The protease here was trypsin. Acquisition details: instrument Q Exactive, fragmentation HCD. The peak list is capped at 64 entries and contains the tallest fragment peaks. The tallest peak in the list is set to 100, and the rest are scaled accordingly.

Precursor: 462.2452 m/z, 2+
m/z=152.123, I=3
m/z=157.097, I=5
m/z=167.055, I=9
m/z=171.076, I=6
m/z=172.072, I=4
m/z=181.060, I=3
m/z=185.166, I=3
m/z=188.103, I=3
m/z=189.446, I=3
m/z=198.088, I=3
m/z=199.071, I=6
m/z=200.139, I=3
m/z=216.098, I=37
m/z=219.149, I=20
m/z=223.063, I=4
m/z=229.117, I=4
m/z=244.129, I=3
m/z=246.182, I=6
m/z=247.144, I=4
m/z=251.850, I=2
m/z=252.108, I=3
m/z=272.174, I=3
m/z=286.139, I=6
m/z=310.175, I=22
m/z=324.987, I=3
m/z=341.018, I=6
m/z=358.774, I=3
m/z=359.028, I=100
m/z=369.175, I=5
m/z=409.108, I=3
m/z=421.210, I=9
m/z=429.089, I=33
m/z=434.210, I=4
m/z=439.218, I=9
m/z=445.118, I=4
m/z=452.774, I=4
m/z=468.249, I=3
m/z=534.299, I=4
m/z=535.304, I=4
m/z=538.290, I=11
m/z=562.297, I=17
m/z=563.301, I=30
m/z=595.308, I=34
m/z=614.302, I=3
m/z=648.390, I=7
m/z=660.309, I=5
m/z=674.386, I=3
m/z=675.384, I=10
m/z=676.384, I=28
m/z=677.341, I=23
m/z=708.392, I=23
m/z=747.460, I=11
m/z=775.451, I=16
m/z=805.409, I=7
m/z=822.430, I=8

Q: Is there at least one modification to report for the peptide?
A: None to report.

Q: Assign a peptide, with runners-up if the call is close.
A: TNLGVEYK (very strong)

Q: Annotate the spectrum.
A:
188.103	a(2)
198.088	b(2)-H2O
199.071	b(2)-NH3
216.098	b(2)
286.139	GVE internal
310.175	y(2)
369.175	b(4)-NH3
421.210	y(3)-H2O
439.218	y(3)
468.249	b(5)-NH3
538.290	y(4)
595.308	y(5)
708.392	y(6)
805.409	y(7)-NH3
822.430	y(7)

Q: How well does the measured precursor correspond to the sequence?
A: Calculated m/z 462.2453 implies an error of -0.2 ppm.

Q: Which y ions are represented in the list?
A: y2, y3, y4, y5, y6 and y7.

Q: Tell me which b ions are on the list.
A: b2.